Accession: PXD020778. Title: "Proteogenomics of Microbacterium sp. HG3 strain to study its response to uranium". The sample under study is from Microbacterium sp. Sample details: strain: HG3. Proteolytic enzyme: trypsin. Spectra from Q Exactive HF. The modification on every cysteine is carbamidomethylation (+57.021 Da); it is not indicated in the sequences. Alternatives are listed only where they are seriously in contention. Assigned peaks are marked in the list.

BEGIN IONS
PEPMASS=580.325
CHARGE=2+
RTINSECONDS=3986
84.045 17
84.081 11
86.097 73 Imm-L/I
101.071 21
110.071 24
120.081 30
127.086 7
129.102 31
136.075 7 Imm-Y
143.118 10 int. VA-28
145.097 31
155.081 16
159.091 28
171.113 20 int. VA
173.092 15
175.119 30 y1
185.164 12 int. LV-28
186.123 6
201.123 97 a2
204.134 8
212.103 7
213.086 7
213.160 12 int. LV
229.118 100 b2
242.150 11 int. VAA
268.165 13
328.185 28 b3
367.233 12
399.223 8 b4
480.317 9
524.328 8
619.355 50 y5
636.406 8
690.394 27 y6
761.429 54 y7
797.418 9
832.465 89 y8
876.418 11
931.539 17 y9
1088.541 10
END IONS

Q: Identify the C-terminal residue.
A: The residue is arginine (R).

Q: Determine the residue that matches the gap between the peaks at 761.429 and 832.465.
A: It works out to 71.036, which fits alanine (A) (residue mass 71.037).

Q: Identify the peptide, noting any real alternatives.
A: DLVAAAPYLAR (confident, 99%)
Likely co-fragmented peptide: PGIVIVGVQWGDEGKGK [z=3] - b2 155.081, y2 204.134, b3 268.165, b4 367.233, b5 480.317, b7 636.406, y8 876.418